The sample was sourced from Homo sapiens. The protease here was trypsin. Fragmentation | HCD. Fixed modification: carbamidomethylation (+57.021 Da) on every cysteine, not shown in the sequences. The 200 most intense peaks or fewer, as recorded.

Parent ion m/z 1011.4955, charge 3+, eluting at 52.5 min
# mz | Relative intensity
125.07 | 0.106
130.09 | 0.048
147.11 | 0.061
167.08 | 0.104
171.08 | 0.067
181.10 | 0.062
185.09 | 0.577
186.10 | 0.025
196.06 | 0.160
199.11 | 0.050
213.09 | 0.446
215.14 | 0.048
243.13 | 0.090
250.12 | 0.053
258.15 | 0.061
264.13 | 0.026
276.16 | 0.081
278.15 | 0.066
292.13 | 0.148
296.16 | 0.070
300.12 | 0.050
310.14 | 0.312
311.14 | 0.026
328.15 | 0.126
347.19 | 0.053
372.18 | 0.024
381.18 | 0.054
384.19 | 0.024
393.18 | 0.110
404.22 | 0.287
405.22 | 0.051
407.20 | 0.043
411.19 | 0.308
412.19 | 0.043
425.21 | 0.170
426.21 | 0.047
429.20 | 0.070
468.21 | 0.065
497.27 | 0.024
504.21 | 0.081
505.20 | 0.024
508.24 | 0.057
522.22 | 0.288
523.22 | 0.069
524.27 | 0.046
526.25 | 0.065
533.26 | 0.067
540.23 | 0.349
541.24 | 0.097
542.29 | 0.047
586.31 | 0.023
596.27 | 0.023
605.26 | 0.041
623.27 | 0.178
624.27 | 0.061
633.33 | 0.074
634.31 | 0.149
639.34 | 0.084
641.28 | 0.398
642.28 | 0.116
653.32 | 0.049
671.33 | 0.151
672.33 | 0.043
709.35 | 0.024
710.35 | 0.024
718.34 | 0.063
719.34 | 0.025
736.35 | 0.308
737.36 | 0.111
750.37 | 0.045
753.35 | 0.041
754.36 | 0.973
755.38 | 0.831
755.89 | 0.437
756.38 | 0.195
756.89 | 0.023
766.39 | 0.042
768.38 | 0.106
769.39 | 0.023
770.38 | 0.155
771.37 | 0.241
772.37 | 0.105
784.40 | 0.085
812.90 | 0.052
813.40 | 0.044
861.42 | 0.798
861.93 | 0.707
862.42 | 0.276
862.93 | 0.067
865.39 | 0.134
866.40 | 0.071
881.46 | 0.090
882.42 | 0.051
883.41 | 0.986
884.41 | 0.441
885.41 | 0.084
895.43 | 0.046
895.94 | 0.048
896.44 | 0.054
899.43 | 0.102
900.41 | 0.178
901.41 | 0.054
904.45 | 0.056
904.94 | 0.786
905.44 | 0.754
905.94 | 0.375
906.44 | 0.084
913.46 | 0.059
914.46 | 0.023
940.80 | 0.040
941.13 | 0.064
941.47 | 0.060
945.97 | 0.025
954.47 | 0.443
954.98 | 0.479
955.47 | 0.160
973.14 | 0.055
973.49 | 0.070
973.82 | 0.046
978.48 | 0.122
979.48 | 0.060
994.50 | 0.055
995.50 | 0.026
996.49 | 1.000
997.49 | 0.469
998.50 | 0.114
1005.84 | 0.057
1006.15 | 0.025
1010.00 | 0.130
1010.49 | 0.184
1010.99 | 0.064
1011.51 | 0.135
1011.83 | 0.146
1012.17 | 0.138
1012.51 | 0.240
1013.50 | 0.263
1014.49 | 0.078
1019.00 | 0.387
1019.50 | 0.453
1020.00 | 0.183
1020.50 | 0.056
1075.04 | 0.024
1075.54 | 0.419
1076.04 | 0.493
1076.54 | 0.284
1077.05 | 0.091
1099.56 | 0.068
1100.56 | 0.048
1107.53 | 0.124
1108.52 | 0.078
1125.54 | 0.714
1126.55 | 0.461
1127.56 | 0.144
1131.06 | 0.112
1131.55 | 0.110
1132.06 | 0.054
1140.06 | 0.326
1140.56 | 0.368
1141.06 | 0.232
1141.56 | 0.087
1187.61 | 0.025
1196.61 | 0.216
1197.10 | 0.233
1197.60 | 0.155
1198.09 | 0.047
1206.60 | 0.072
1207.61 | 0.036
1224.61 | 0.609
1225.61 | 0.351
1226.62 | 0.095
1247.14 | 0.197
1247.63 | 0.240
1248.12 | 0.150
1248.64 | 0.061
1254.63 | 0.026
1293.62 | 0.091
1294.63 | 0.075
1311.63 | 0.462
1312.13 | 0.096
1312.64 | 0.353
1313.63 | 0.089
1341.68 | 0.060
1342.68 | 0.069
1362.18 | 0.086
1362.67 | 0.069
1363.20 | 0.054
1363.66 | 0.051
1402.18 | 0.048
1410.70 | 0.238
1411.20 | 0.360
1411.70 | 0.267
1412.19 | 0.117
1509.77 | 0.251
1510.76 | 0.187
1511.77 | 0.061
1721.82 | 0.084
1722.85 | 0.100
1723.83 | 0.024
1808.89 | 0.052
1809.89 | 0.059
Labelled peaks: {"147.11": "y1", "276.16": "y2", "347.19": "y3", "404.22": "y4", "533.26": "y5", "634.31": "y6", "771.37": "y7", "900.41": "y8", "1013.50": "y9", "1254.63": "y11", "1341.68": "y12", "671.33": "y12++", "1509.77": "y14", "755.38": "y14++", "812.90": "y15++", "1721.82": "y16", "861.42": "y16++", "1808.89": "y17", "904.94": "y17++", "954.47": "y18++", "1019.00": "y19++", "1075.54": "y20++", "1140.06": "y21++", "1196.61": "y22++", "1247.14": "y23++", "1362.18": "y25++", "1410.70": "y26++", "940.80": "y26+++", "213.09": "b2", "310.14": "b3", "411.19": "b4", "540.23": "b5", "641.28": "b6", "754.36": "b7", "883.41": "b8", "996.49": "b9", "1125.54": "b10", "1224.61": "b11", "1311.63": "b12", "130.09": "y1-NH3", "258.15": "y2-H2O", "753.35": "y7-H2O", "945.97": "y18-NH3++", "1131.06": "y21-H2O++", "1187.61": "y22-H2O++", "1402.18": "y26-NH3++", "292.13": "b3-H2O", "393.18": "b4-H2O", "522.22": "b5-H2O", "623.27": "b6-H2O", "736.35": "b7-H2O", "865.39": "b8-H2O", "978.48": "b9-H2O", "1107.53": "b10-H2O", "1206.60": "b11-H2O", "1293.62": "b12-H2O", "185.09": "a2", "181.10": "internal-PT-H2O", "199.11": "internal-PT", "215.14": "internal-TL", "243.13": "internal-LE", "278.15": "internal-PPT-H2O", "296.16": "internal-PPT", "300.12": "internal-SPD", "328.15": "internal-PTE", "372.18": "internal-ELE", "381.18": "internal-PDPA", "384.19": "internal-PASQ", "425.21": "internal-PPTE", "429.20": "internal-PTET", "468.21": "internal-PDPAS", "497.27": "internal-PASQI", "526.25": "internal-PPTET", "542.29": "internal-PTETL", "596.27": "internal-PDPASQ", "639.34": "internal-PPTETL", "186.10": "a2 M+1", "311.14": "b3 M+1", "405.22": "y4 M+1", "412.19": "b4 M+1", "426.21": "internal-PPTE M+1", "523.22": "b5-H2O M+1", "541.24": "b5 M+1", "624.27": "b6-H2O M+1", "642.28": "b6 M+1", "737.36": "b7-H2O M+1", "755.89": "y14++ M+1", "756.38": "y14++ M+2", "772.37": "y7 M+1", "813.40": "y15++ M+1", "861.93": "y16++ M+1", "862.42": "y16++ M+2", "862.93": "y16++ M+3", "884.41": "b8 M+1", "885.41": "b8 M+2", "901.41": "y8 M+1", "905.44": "y17++ M+1", "905.94": "y17++ M+2", "906.44": "y17++ M+3", "941.13": "y26+++ M+1", "941.47": "y26+++ M+2", "954.98": "y18++ M+1", "955.47": "y18++ M+2", "979.48": "b9-H2O M+1", "997.49": "b9 M+1", "998.50": "b9 M+2", "1019.50": "y19++ M+1", "1020.00": "y19++ M+2", "1020.50": "y19++ M+3", "1076.04": "y20++ M+1", "1076.54": "y20++ M+2", "1077.05": "y20++ M+3", "1108.52": "b10-H2O M+1", "1126.55": "b10 M+1", "1127.56": "b10 M+2", "1140.56": "y21++ M+1", "1141.06": "y21++ M+2", "1141.56": "y21++ M+3", "1197.10": "y22++ M+1", "1197.60": "y22++ M+2", "1198.09": "y22++ M+3", "1207.61": "b11-H2O M+1", "1225.61": "b11 M+1", "1226.62": "b11 M+2", "1247.63": "y23++ M+1", "1294.63": "b12-H2O M+1", "1312.64": "b12 M+1", "1313.63": "b12 M+2", "1342.68": "y12 M+1", "1362.67": "y25++ M+1", "1411.20": "y26++ M+1", "1411.70": "y26++ M+2", "1510.76": "y14 M+1", "1511.77": "y14 M+2", "1809.89": "y17 M+1"}
Possible sequences:
#1 DPPTETLELEVSPDPASQILEHTQ(deam)GAEK, high
Formula: C130H206N32O51 | Theoretical neutral mass: 3031.4510 Da | Mass error: +4.5 ppm | Backbone bonds with an ion: 24 of 27 | Organism: Homo sapiens | Measured neutral mass: 3031.465 Da